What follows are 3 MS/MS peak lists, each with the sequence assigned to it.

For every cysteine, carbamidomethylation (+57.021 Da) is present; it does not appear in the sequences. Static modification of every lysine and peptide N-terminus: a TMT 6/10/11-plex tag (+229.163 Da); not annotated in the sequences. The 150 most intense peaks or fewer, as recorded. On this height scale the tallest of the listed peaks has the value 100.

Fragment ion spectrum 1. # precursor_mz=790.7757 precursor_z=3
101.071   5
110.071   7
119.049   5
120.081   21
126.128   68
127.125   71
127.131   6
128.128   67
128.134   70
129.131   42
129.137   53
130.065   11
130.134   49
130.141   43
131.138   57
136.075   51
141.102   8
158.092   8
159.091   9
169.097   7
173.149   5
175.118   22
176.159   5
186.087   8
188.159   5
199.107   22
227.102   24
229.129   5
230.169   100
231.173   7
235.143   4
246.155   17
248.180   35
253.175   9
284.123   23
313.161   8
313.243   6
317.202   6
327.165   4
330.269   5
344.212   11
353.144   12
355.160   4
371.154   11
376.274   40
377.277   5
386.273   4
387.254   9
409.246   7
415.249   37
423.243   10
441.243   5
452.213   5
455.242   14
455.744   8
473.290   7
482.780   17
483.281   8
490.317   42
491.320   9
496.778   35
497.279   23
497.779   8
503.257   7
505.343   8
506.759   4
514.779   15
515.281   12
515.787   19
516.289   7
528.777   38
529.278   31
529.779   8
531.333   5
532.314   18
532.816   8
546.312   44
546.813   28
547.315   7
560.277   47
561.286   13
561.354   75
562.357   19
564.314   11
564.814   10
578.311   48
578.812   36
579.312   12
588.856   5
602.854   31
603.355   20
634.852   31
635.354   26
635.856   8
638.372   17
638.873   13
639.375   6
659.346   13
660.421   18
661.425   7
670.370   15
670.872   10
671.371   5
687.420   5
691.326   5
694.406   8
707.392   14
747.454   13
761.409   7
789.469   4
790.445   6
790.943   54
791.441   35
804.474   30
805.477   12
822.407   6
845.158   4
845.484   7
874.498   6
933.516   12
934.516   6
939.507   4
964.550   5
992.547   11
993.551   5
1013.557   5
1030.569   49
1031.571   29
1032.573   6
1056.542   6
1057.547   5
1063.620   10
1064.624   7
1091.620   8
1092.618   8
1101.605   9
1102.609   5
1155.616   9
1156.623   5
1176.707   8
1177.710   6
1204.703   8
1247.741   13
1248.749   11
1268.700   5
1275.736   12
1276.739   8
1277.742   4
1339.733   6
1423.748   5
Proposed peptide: RFM[Oxidation]QTFVLAPEGSVANK with an M+1 precursor
Match confidence: 0.99
Fragment annotation:
m/z 101.071: immonium Q
m/z 120.081: immonium F
m/z 126.128: reporter ion
m/z 127.125: reporter ion
m/z 127.131: reporter ion
m/z 128.128: reporter ion
m/z 128.134: reporter ion
m/z 129.131: reporter ion
m/z 129.137: reporter ion
m/z 130.134: reporter ion
m/z 130.141: reporter ion
m/z 131.138: reporter ion
m/z 230.169: whole tag
m/z 231.173: whole tag M+1
m/z 284.123: int(PEG)
m/z 355.160: int(APEG)
m/z 371.154: int(PEGS)
m/z 376.274: y1+
m/z 377.277: y1+ M+1
m/z 386.273: b1+
m/z 455.242: b5++
m/z 455.744: b5++ M+1
m/z 473.290: y2-NH3+
m/z 490.317: y2+
m/z 491.320: y2+ M+1
m/z 505.343: a2+
m/z 515.787: y8++
m/z 516.289: y8++ M+1
m/z 528.777: b6++
m/z 529.278: b6++ M+1
m/z 529.779: b6++ M+2
m/z 561.354: y3+
m/z 562.357: y3+ M+1
m/z 578.311: b7++
m/z 578.812: b7++ M+1
m/z 579.312: b7++ M+2
m/z 634.852: b8++
m/z 635.354: b8++ M+1
m/z 635.856: b8++ M+2
m/z 660.421: y4+
m/z 661.425: y4+ M+1
m/z 670.370: b9++
m/z 670.872: b9++ M+1
m/z 671.371: b9++ M+2
m/z 747.454: y5+
m/z 804.474: y6+
m/z 805.477: y6+ M+1
m/z 845.484: b5-CH4SO+
m/z 933.516: y7+
m/z 934.516: y7+ M+1
m/z 992.547: b6-CH4SO+
m/z 993.551: b6-CH4SO+ M+1
m/z 1030.569: y8+
m/z 1031.571: y8+ M+1
m/z 1032.573: y8+ M+2
m/z 1056.542: b6+
m/z 1057.547: b6+ M+1
m/z 1091.620: b7-CH4SO+
m/z 1092.618: b7-CH4SO+ M+1
m/z 1101.605: y9+
m/z 1102.609: y9+ M+1
m/z 1155.616: b7+
m/z 1156.623: b7+ M+1
m/z 1204.703: b8-CH4SO+
m/z 1268.700: b8+
m/z 1275.736: b9-CH4SO+
m/z 1276.739: b9-CH4SO+ M+1
m/z 1277.742: b9-CH4SO+ M+2
m/z 1339.733: b9+

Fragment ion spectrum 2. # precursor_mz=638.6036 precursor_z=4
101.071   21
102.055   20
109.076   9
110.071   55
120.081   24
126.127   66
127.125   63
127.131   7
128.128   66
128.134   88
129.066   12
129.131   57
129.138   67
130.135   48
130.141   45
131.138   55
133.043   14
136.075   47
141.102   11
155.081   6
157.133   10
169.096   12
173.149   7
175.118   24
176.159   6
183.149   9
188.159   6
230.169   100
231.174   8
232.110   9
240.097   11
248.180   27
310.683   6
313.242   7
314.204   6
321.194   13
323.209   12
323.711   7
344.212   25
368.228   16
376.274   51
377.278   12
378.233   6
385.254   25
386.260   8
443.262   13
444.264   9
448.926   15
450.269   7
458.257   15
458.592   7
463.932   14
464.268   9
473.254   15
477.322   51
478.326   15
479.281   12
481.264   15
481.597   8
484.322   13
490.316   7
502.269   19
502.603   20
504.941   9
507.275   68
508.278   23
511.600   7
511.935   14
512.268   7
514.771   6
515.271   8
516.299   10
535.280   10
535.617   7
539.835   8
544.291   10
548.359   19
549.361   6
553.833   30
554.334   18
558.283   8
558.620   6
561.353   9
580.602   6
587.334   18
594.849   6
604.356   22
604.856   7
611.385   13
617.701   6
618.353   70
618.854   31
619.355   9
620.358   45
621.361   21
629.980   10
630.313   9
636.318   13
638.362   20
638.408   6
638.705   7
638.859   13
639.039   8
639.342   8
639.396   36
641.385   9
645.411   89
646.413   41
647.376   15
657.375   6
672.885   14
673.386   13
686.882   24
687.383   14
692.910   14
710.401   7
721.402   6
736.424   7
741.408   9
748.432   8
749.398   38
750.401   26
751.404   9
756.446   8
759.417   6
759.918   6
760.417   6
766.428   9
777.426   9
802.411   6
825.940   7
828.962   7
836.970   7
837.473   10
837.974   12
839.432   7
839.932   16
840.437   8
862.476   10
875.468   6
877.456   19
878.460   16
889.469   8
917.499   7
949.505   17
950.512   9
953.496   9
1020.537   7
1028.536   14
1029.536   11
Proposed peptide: NYLEQPGKECVQPATK with an M+2 precursor
Match confidence: 0.98
Fragment annotation:
m/z 101.071: immonium Q
m/z 102.055: immonium E
m/z 126.127: reporter ion
m/z 127.125: reporter ion
m/z 127.131: reporter ion
m/z 128.128: reporter ion
m/z 128.134: reporter ion
m/z 129.131: reporter ion
m/z 129.138: reporter ion
m/z 130.135: reporter ion
m/z 130.141: reporter ion
m/z 131.138: reporter ion
m/z 133.043: immonium C(cam)
m/z 136.075: immonium Y
m/z 230.169: whole tag
m/z 231.174: whole tag M+1
m/z 314.204: y4-H2O++
m/z 323.209: y4++
m/z 323.711: y4++ M+1
m/z 344.212: b1+
m/z 376.274: y1+
m/z 377.278: y1+ M+1
m/z 378.233: y5-H2O++
m/z 477.322: y2+
m/z 478.326: y2+ M+1
m/z 479.281: a2+
m/z 507.275: b2+
m/z 508.278: b2+ M+1
m/z 548.359: y3+
m/z 549.361: y3+ M+1
m/z 620.358: b3+
m/z 621.361: b3+ M+1
m/z 645.411: y4+
m/z 646.413: y4+ M+1
m/z 721.402: a4+
m/z 749.398: b4+
m/z 750.401: b4+ M+1
m/z 751.404: b4+ M+2
m/z 756.446: y5-NH3+
m/z 759.417: b9++
m/z 759.918: b9++ M+1
m/z 760.417: b9++ M+2
m/z 836.970: y11++
m/z 837.473: y11++ M+1
m/z 837.974: y11++ M+2
m/z 839.432: b10++
m/z 839.932: b10++ M+1
m/z 840.437: b10++ M+2
m/z 877.456: b5+
m/z 878.460: b5+ M+1
m/z 1028.536: b14-NH3++

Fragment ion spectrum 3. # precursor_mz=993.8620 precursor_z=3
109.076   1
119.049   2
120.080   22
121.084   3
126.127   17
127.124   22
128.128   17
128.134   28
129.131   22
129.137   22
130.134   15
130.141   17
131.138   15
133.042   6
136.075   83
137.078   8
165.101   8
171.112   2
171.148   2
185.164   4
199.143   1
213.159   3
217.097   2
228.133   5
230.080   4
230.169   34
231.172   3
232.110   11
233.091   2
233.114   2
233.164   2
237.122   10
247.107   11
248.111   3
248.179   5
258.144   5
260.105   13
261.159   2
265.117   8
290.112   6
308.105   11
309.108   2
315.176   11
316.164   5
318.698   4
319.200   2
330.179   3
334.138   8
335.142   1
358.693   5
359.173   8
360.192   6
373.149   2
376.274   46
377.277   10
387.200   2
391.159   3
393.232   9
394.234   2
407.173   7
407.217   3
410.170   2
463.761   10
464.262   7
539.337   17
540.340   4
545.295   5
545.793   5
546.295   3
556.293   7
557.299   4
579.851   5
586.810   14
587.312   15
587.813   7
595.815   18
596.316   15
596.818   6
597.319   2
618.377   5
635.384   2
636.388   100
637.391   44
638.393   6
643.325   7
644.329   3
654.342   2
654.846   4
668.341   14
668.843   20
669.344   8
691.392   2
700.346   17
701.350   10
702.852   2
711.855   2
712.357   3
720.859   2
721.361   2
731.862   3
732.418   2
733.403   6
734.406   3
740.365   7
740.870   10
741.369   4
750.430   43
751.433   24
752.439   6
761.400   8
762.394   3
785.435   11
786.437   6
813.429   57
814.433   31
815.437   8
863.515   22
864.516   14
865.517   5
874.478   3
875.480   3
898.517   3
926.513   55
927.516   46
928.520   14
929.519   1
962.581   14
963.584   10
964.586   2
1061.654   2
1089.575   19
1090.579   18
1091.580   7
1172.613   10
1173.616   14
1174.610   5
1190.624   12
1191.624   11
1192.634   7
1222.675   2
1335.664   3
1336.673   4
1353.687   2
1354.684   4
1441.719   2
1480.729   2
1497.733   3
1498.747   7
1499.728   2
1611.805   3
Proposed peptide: YYSGLIYTYSGLFCVVINPYK with an M+1 precursor
Match confidence: 0.99
Fragment annotation:
m/z 120.080: immonium F
m/z 121.084: immonium F M+1
m/z 126.127: reporter ion
m/z 127.124: reporter ion
m/z 128.128: reporter ion
m/z 128.134: reporter ion
m/z 129.131: reporter ion
m/z 129.137: reporter ion
m/z 130.134: reporter ion
m/z 130.141: reporter ion
m/z 131.138: reporter ion
m/z 133.042: immonium C(cam)
m/z 136.075: immonium Y
m/z 137.078: immonium Y M+1
m/z 171.112: int(GL)
m/z 171.148: int(VV-CO)
m/z 185.164: int(VI-CO)
m/z 199.143: int(VV)
m/z 213.159: int(VI)
m/z 228.133: int(IN)
m/z 230.169: whole tag
m/z 231.172: whole tag M+1
m/z 232.110: int(CV-CO)
m/z 233.114: int(CV-CO) M+1
m/z 233.164: int(LF-CO)
m/z 237.122: int(YT-CO)
m/z 247.107: int(YT-H2O)
m/z 248.111: int(YT-H2O) M+1
m/z 258.144: int(SGL)
m/z 260.105: int(CV)
m/z 261.159: int(LF)
m/z 265.117: int(YT)
m/z 308.105: int(FC)
m/z 309.108: int(FC) M+1
m/z 318.698: y3++
m/z 319.200: y3++ M+1
m/z 359.173: int(CVV)
m/z 376.274: y1+
m/z 377.277: y1+ M+1
m/z 393.232: b1+
m/z 394.234: b1+ M+1
m/z 407.173: int(FCV)
m/z 539.337: y2+
m/z 540.340: y2+ M+1
m/z 556.293: b2+
m/z 557.299: b2+ M+1
m/z 618.377: y3-H2O+
m/z 636.388: y3+
m/z 637.391: y3+ M+1
m/z 638.393: y3+ M+2
m/z 643.325: b3+
m/z 644.329: b3+ M+1
m/z 700.346: b4+
m/z 701.350: b4+ M+1
m/z 732.418: y4-H2O+
m/z 733.403: y4-NH3+
m/z 734.406: y4-NH3+ M+1
m/z 750.430: y4+
m/z 751.433: y4+ M+1
m/z 752.439: y4+ M+2
m/z 785.435: a5+
m/z 786.437: a5+ M+1
m/z 813.429: b5+
m/z 814.433: b5+ M+1
m/z 815.437: b5+ M+2
m/z 863.515: y5+
m/z 864.516: y5+ M+1
m/z 865.517: y5+ M+2
m/z 898.517: a6+
m/z 926.513: b6+
m/z 927.516: b6+ M+1
m/z 928.520: b6+ M+2
m/z 929.519: b6+ M+3
m/z 962.581: y6+
m/z 963.584: y6+ M+1
m/z 964.586: y6+ M+2
m/z 1061.654: y7+
m/z 1089.575: b7+
m/z 1090.579: b7+ M+1
m/z 1091.580: b7+ M+2
m/z 1172.613: b8-H2O+
m/z 1173.616: b8-H2O+ M+1
m/z 1174.610: b8-H2O+ M+2
m/z 1190.624: b8+
m/z 1191.624: b8+ M+1
m/z 1192.634: b8+ M+2
m/z 1335.664: b9-H2O+
m/z 1336.673: b9-H2O+ M+1
m/z 1353.687: b9+
m/z 1354.684: b9+ M+1
m/z 1497.733: b11+
m/z 1498.747: b11+ M+1

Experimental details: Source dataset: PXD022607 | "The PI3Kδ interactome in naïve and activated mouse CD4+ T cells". The sample derives from Mus musculus. The sample: material: CD4+ T cell blasts; extract: streptavidin affinity purification; mixed: p110δ-AviTag vs control pull-down, unstimulated vs TCR-stimulated. The peptides result from digestion with trypsin. Instrument: Q Exactive Plus (fragmentation by HCD).